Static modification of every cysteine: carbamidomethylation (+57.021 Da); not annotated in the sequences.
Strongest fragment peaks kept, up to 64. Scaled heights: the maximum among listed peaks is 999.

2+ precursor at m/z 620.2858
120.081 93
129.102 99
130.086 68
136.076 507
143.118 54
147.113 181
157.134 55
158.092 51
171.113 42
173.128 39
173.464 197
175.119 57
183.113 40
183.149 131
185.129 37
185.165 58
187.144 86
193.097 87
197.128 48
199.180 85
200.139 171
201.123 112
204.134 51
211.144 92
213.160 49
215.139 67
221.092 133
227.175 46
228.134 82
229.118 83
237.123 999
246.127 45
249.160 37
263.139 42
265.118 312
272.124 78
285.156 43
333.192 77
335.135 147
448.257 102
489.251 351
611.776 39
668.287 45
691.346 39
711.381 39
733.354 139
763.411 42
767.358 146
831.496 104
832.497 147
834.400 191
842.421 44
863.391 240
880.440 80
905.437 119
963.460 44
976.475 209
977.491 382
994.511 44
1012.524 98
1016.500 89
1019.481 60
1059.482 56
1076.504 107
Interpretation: YGNATGDDLWK
Posterior probability: 0.99
Modifications: none; Theoretical neutral mass: 1238.5568 Da; Explained intensity: 26%; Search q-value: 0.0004; Precursor neutral mass: 1238.557 Da; Order taken from the database: G6-L9
Assigned peaks:
120.081 93 ?
129.102 99 y1-H2O
130.086 68 y1-NH3
136.076 507 imm. Y
143.118 54 ?
147.113 181 y1
157.134 55 ?
158.092 51 ?
171.113 42 ?
173.128 39 ?
173.464 197 ?
175.119 57 ?
183.113 40 ?
183.149 131 ?
185.129 37 ?
185.165 58 ?
187.144 86 ?
193.097 87 a2
197.128 48 ?
199.180 85 ?
200.139 171 ?
201.123 112 ?
204.134 51 ?
211.144 92 ?
213.160 49 ?
215.139 67 ?
221.092 133 b2
227.175 46 ?
228.134 82 ?
229.118 83 ?
237.123 999 ?
246.127 45 ?
249.160 37 ?
263.139 42 ?
265.118 312 ?
272.124 78 ?
285.156 43 ?
333.192 77 y2
335.135 147 b3
448.257 102 ?
489.251 351 ?
611.776 39 precursor-NH3++
668.287 45 ?
691.346 39 ?
711.381 39 ?
733.354 139 y6
763.411 42 ?
767.358 146 ?
831.496 104 ?
832.497 147 ?
834.400 191 y7
842.421 44 ?
863.391 240 ?
880.440 80 ?
905.437 119 y8
963.460 44 ?
976.475 209 ?
977.491 382 ?
994.511 44 ?
1012.524 98 ?
1016.500 89 ?
1019.481 60 y9
1059.482 56 y10-NH3
1076.504 107 y10

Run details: The protease here was trypsin. These are HCD spectra acquired on Orbitrap Fusion.